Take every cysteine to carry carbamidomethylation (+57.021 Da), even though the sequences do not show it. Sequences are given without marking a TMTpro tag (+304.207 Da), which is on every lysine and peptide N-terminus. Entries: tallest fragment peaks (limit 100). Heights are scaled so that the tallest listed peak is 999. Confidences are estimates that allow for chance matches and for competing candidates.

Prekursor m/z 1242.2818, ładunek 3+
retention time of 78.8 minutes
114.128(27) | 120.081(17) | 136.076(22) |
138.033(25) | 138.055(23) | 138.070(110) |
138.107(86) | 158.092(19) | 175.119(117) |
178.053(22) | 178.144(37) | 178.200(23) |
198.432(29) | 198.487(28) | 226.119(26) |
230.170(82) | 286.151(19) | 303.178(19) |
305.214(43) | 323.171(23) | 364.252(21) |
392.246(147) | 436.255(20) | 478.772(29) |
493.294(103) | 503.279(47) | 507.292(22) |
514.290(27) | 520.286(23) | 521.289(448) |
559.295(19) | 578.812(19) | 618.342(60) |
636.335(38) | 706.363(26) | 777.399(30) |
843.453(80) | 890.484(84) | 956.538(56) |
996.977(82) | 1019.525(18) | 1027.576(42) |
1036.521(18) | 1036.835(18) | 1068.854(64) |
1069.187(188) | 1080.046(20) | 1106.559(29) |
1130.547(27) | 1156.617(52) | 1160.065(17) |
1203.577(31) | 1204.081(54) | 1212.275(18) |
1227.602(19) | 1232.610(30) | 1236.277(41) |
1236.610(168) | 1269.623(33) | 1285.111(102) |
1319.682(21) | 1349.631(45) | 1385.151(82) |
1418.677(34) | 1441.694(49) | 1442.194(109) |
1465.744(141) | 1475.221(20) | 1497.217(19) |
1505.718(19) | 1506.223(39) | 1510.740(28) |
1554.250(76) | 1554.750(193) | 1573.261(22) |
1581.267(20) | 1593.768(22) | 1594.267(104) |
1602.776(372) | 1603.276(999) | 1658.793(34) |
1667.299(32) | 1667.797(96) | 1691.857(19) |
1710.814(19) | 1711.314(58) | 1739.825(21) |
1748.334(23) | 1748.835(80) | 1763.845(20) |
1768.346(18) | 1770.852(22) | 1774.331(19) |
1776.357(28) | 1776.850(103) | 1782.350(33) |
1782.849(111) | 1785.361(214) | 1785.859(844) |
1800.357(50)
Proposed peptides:
1) SEPPQLAEYSCSYTVSRPVYSELAFQQQR, 99%
Elemental formula: C158[13C]7H251N41[15N]2O53S | Monoisotopic mass: 3723.8164 Da | Measured neutral mass: 3723.824 Da
Identified fragments:
175.119 y(1)
303.178 y(2)
559.295 y(4)
706.363 y(5)
777.399 y(6)
890.484 y(7)
1019.525 y(8)
1106.559 y(9)
1269.623 y(10)
1465.744 y(12)
1080.046 y(18) 2+
1160.065 y(19) 2+
1203.577 y(20) 2+
1285.111 y(21) 2+
1349.631 y(22) 2+
1385.151 y(23) 2+
1441.694 y(24) 2+
1505.718 y(25) 2+
1554.250 y(26) 2+
1602.776 y(27) 2+
1068.854 y(27) 3+
1667.299 y(28) 2+
392.246 b(1)
521.289 b(2)
618.342 b(3)
843.453 b(5)
956.538 b(6)
1027.576 b(7)
1156.617 b(8)
1319.682 b(9)
1130.547 b(17) 2+
158.092 y(1)-NH3
286.151 y(2)-NH3
1691.857 y(14)-NH3
1497.217 y(25)-NH3 2+
1593.768 y(27)-H2O 2+
1594.267 y(27)-NH3 2+
1658.793 y(28)-NH3 2+
503.279 b(2)-H2O
364.252 a(1)
493.294 a(2)
1236.277 prec-H2O 3+
1236.610 prec-NH3 3+
323.171 int PPQ
436.255 int PPQL
507.292 int PPQLA
636.335 int PPQLAE
120.081 F immonium
136.076 Y immonium
305.214 intact tag
1069.187 y(27) 3+ M+1
1204.081 y(20) 2+ M+1
1442.194 y(24) 2+ M+1
1506.223 y(25) 2+ M+1
1554.750 y(26) 2+ M+1
1603.276 y(27) 2+ M+1
1667.797 y(28) 2+ M+1

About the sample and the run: Species in the dataset: Acyrthosiphon pisum and Mus musculus. Experimental condition: material: tissue membrane protein fraction (pooled TMT mix of six tissues); tmt channels: kidney, heart, brain, liver, brown adipose tissue, white adipose tissue (2 replicates each), tissue mixture; extract: SDC-ACE enriched de-palmitoylated peptides; method: TMTpro labelling, high pH RP fractionation, Orbitrap Exploris 480, HCD; fraction: high pH fraction 04. The enzyme used for digestion was trypsin. How were the ions fragmented? By HCD.